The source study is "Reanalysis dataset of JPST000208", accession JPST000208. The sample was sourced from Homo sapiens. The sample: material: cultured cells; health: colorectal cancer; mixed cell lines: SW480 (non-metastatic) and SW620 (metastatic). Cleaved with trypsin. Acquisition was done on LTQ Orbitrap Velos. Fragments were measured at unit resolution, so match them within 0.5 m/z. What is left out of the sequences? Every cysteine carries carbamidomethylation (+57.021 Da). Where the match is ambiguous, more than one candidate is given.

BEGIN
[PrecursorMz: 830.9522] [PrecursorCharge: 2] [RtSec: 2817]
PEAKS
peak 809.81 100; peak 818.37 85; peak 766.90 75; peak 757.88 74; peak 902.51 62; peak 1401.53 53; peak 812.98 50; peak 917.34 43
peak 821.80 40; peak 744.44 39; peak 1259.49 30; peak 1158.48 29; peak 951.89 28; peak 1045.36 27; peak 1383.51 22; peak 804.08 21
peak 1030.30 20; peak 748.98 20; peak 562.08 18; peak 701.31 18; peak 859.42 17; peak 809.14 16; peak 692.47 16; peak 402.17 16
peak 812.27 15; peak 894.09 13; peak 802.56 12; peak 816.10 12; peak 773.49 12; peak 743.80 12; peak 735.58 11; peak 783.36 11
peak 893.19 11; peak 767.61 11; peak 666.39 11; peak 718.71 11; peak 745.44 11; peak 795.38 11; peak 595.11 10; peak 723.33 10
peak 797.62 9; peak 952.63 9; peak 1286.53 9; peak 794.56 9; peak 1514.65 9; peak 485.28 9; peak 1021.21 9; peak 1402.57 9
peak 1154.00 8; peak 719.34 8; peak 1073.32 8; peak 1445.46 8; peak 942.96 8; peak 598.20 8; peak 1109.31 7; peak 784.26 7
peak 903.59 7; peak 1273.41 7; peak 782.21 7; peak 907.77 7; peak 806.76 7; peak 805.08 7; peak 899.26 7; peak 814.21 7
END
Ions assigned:
744.44 → y6
859.42 → y7
1045.36 → y8
1259.49 → y10
1445.46 → y12
723.33 → y12^2
766.90 → y13^2
402.17 → b4
917.34 → b8
1030.30 → b9
1286.53 → b11
1401.53 → b12
701.31 → b12^2
1514.65 → b13
598.20 → b6-18
899.26 → b8-18
1383.51 → b12-18
485.28 → y4-18 or b5-18
757.88 → b13^2 or y13-18^2
1158.48 → b10 or y9
821.80 → p-18^2
745.44 → y6 M+1
1402.57 → b12 M+1
Candidate: KSADTLWDIQKDLK (confidence 99%)
Modified residues: none
Molecular formula: C74H121N19O24
Calculated monoisotopic mass: 1659.8832 Da
Precursor mass error: +4.0 ppm
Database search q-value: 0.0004
Protein: L-lactate dehydrogenase B chain (LDHB, P07195)
Residues: 319-332
Organism: Homo sapiens